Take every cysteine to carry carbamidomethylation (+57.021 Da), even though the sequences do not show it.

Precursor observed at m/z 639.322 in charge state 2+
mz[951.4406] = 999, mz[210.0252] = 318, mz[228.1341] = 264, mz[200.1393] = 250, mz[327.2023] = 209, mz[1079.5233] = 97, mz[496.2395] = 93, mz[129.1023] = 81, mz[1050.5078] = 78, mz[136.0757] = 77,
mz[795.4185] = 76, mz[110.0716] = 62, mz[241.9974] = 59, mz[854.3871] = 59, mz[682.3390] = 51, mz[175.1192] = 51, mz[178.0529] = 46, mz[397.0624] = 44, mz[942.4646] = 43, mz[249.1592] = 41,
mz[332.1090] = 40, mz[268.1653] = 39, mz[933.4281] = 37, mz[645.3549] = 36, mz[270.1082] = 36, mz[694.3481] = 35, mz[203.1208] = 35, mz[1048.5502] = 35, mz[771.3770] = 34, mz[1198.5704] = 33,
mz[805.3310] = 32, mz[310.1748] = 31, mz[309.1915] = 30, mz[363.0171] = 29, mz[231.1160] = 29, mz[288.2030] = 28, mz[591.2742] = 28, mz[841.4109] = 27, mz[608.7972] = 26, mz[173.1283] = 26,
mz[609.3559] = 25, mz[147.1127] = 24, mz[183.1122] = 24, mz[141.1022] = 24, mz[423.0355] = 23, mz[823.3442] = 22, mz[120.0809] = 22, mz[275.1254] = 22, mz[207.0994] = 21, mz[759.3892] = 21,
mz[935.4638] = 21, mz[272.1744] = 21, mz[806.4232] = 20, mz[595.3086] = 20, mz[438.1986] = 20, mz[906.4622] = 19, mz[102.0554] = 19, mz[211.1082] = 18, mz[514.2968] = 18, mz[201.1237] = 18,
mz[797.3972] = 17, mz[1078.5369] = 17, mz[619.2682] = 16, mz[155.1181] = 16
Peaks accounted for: 147.11 -> y_1, 496.24 -> y_4, 595.31 -> y_5, 682.34 -> y_6, 854.39 -> y_8, 951.44 -> y_9, 1050.51 -> y_10, 228.13 -> b_2, 327.20 -> b_3, 129.10 -> y_1-H2O, 933.43 -> y_9-H2O, 211.11 -> b_2-NH3, 309.19 -> b_3-H2O, 310.17 -> b_3-NH3, 200.14 -> a_2, 270.11 -> internal PGD, 619.27 -> internal PGDSVY, 102.06 -> imm. E, 136.08 -> imm. Y
Candidate: NLVPGDSVYGEK 0.99
Elemental formula: C56H88N14O20
Calculated mass: 1276.6299 Da
Matched intensity: 58%
Bond coverage: 7 of 11
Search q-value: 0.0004
Taxon: Acanthamoeba castellanii
Neutral mass: 1276.629 Da
Order taken from the database: N1-L2, G5-D6, Y9-E11

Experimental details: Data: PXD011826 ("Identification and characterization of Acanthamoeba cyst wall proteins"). The sample analysed here came from Acanthamoeba castellanii str. Neff. Sample conditions: strain: Neff; material: purified mature cyst walls. Digest: trypsin.